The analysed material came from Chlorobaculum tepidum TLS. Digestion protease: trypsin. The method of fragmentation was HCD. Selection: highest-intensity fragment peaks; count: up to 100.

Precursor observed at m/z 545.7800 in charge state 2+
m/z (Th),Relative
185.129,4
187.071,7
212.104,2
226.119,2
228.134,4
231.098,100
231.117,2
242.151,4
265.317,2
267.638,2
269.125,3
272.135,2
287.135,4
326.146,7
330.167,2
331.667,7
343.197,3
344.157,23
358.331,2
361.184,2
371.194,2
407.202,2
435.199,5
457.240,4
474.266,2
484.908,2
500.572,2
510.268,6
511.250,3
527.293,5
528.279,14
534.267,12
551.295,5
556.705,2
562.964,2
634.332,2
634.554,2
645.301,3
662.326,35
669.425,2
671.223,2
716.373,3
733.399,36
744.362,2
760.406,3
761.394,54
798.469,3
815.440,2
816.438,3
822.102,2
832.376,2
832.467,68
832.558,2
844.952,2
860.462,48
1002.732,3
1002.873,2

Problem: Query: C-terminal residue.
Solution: Aspartate [D].

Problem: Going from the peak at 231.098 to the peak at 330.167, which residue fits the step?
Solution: Gap of 99.069 observed, consistent with residue mass 99.068 for valine (V).

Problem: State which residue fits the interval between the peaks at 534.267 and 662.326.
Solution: The step is 128.059; glutamine (Q) has residue mass 128.059 and matches it.

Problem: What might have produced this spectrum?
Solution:
* RDYVQVVPD	99%

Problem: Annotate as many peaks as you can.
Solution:
228.13 int. VQ
231.10 y2
267.64 b4(2+)
272.14 b2
330.17 y3
331.67 b5(2+)
407.20 a3
435.20 b3
534.27 b4
634.33 a5
645.30 b5-17
662.33 b5
733.40 a6
744.36 b6-17
761.39 b6
832.47 a7
860.46 b7

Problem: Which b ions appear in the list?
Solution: b2, b3, b4, b5, b6 and b7.